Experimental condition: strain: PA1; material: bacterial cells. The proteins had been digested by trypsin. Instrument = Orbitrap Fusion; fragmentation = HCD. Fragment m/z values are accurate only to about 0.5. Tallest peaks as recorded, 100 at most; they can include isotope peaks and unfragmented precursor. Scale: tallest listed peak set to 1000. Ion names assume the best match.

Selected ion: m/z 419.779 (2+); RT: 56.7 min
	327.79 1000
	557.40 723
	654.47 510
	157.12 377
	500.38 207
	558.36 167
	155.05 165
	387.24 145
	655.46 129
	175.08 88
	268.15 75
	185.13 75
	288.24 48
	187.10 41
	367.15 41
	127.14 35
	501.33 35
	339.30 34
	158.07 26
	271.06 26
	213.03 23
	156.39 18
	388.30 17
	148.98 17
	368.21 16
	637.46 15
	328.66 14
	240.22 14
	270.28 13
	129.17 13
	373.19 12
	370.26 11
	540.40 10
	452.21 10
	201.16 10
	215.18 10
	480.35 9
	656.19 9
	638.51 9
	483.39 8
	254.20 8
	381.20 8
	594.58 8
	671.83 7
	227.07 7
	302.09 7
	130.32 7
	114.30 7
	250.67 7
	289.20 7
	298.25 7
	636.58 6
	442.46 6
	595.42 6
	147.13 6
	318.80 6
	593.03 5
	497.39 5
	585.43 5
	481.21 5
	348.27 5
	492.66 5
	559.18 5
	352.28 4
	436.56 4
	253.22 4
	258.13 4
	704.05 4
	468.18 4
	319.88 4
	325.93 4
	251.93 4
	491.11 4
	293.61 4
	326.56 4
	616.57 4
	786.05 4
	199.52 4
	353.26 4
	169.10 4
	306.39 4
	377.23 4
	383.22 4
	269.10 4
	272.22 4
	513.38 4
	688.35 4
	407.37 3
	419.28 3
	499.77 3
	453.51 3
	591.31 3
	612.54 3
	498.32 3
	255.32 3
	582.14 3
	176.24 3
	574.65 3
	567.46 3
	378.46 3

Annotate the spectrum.
175.08 = y1 +R; 288.24 = y2 +L; 387.24 = y3 +V; 500.38 = y4 +L; 557.40 = y5 +G; 654.47 = y6 +P; 327.79 = y6++; 185.13 = b2 +AI; 339.30 = b4 +PG; 157.12 = a2; 388.30 = y3 isotope; 501.33 = y4 isotope; 558.36 = y5 isotope; 655.46 = y6 isotope

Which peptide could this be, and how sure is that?
  AIPGLVLR: 99%

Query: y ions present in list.
y1, y2, y3, y4, y5 and y6.

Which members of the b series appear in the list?
b2 and b4.

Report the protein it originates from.
Uncharacterized protein (KEC54_02065, A0AAX3WIG8), residues 139 to 146 (other genes whose proteins hold it: 2).

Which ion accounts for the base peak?
mz=327.79; ion=y6++; description=the last 6 residues (PGLVLR), charge 2+